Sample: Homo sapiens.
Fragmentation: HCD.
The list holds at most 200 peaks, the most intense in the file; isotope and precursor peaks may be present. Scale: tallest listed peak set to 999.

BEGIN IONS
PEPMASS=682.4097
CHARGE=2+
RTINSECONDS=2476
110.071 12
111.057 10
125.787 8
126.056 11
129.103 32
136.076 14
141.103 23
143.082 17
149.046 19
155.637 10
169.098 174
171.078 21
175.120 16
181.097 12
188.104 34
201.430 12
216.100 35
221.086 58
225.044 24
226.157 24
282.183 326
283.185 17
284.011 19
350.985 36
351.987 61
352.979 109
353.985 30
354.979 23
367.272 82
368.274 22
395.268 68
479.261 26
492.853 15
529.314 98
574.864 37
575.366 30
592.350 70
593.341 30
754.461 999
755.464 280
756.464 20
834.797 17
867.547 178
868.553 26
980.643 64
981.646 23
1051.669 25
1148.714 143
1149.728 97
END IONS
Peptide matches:
  NTPALLPKPSLGR (confidence 0.99)
Elemental formula: C61H106N18O17 | Monoisotopic mass: 1362.7983 Da | Cleavages seen: 6 of 12 | Protein: Proline-rich protein 14 (PRR14, Q9BWN1) | Protein positions: 318-330 | Neutral mass: 1362.805 Da | Order not fixed by the main ion series: N1-T2, A4-L5, P7-K8, P9-G12
Fragment ions: 141.103 (PA-CO internal); 169.098 (PA internal); 175.120 (y1); 188.104 (a2); 216.100 (b2); 226.157 (PK internal); 282.183 (PAL internal); 283.185 (PAL internal isotope); 395.268 (PALL internal); 479.261 (b5-H2O); 529.314 (y5); 574.864 (y11^2); 575.366 (y11^2 isotope); 592.350 (b6-H2O); 754.461 (y7); 755.464 (y7 isotope); 756.464 (y7 2nd isotope); 867.547 (y8); 868.553 (y8 isotope); 1051.669 (y10); 1148.714 (y11)